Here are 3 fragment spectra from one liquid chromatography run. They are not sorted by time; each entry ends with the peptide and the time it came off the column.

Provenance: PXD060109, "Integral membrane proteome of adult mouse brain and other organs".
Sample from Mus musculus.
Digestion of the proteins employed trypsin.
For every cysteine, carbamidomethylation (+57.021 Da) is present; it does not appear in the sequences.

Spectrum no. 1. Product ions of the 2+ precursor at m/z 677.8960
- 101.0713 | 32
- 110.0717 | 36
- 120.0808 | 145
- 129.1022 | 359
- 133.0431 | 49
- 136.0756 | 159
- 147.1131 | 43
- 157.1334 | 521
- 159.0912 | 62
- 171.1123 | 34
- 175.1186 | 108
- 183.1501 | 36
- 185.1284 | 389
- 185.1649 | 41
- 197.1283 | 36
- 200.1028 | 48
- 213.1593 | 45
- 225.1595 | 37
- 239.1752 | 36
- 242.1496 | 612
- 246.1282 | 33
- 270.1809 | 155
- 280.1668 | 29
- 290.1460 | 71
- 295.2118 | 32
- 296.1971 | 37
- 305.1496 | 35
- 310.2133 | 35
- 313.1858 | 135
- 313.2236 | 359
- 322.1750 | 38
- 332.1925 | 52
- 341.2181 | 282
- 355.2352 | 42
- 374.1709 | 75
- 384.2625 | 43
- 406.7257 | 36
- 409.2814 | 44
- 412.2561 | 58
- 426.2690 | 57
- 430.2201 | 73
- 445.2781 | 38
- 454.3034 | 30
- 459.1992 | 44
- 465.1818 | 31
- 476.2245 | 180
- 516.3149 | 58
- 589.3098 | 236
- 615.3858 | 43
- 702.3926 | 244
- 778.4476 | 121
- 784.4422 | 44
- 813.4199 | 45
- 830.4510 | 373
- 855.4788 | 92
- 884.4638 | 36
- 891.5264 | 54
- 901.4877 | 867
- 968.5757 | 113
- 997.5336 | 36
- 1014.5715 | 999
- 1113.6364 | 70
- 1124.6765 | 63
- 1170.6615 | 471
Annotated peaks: 175.1186: y1, 290.1460: y2, 476.2245: y3, 589.3098: y4, 702.3926: y5, 830.4510: y6, 901.4877: y7, 1014.5715: y8, 1113.6364: y9, 1170.6615: y10, 185.1284: b2, 242.1496: b3, 341.2181: b4, 454.3034: b5, 459.1992: y3-17, 813.4199: y6-17, 406.7257: y6-18^2, 884.4638: y7-17, 157.1334: a2, 313.2236: a4, 171.1123: int. LG, 185.1649: int. VL-28, 200.1028: int. AQ, 213.1593: int. VL, 270.1809: int. LGV, 313.1858: int. LAQ, 355.2352: int. QLI, 412.2561: int. VLAQ, 426.2690: int. LAQL, 101.0713: immonium Q, 159.0912: immonium W
Proposed sequence: ALGVLAQLIWS[Formyl]R
Est. probability: 90%
Elution time: 137.1 minutes

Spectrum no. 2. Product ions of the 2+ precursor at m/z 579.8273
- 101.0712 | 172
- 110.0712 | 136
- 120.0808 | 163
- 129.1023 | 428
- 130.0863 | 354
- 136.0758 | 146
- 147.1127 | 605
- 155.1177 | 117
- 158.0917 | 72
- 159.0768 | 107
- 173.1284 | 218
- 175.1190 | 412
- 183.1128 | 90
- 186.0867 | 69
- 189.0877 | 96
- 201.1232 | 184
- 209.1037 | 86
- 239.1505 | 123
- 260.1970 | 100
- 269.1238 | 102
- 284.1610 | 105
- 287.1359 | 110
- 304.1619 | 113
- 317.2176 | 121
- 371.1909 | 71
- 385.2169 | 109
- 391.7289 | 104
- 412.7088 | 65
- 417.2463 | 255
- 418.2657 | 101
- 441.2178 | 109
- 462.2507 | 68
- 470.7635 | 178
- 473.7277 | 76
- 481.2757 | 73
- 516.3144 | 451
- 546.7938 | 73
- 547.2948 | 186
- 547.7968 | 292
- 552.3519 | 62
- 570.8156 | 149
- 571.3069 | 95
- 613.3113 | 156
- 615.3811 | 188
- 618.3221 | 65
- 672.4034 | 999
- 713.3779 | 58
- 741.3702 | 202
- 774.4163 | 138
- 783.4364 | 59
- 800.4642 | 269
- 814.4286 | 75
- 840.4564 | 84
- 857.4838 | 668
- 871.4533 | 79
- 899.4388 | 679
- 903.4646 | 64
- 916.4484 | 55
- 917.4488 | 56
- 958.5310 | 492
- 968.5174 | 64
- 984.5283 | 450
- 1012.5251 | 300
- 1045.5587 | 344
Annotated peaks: 175.1190: y1, 304.1619: y2, 417.2463: y3, 516.3144: y4, 615.3811: y5, 672.4034: y6, 800.4642: y7, 857.4838: y8, 958.5310: y9, 1045.5587: y10, 201.1232: b2, 984.5283: b10, 158.0917: y1-17, 287.1359: y2-17, 783.4364: y7-17, 391.7289: y7-18^2, 840.4564: y8-17, 470.7635: y9-18^2, 183.1128: b2-18, 284.1610: b3-18, 173.1284: a2, 159.0768: int. TG, 186.0867: int. GQ, 189.0877: int. ST, 101.0712: immonium Q
Proposed sequence: LSTGQGVVLER
Est. probability: 99%
Elution time: 60.6 minutes

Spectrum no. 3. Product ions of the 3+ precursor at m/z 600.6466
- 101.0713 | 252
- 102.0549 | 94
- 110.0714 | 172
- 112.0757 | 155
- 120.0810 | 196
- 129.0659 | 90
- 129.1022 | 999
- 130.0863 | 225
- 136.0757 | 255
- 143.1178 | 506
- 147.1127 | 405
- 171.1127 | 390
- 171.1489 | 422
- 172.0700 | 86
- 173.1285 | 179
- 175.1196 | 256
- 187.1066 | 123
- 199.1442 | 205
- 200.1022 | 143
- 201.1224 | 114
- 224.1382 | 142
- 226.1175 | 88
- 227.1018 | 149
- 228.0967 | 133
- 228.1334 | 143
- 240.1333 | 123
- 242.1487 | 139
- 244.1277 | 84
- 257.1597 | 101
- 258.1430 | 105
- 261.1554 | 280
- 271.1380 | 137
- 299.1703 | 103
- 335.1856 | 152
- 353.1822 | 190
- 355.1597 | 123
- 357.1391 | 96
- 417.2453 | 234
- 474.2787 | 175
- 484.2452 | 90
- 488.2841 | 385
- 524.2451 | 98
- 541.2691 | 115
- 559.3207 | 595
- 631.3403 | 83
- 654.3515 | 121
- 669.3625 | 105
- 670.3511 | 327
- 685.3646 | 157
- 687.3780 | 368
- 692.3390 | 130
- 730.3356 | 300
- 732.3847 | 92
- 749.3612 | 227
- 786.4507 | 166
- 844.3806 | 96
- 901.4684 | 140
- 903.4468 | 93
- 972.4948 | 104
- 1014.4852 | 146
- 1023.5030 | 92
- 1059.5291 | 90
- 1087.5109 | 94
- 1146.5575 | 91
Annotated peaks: 147.1127: y1, 261.1554: y2, 417.2453: y3, 488.2841: y4, 559.3207: y5, 687.3780: y6, 786.4507: y7, 901.4684: y8, 972.4948: y9, 1059.5291: y10, 1146.5575: y11, 171.1127: b2, 242.1487: b3, 541.2691: b6, 654.3515: b7, 1014.4852: b11, 129.1022: y1-18, 130.0863: y1-17, 244.1277: y2-17, 670.3511: y6-17, 224.1382: b3-18, 353.1822: b4-17, 524.2451: b6-17, 143.1178: a2, 172.0700: int. GN, 173.1285: int. LS-28, 200.1022: int. AQ, 201.1224: int. LS, 228.1334: int. NL, 271.1380: int. K[Formyl]N, 299.1703: int. VAQ, 101.0713: immonium Q
Proposed sequence: AVAQGNLSSADVQAAK[Formyl]NK
Est. probability: 90%
Elution time: 60.2 minutes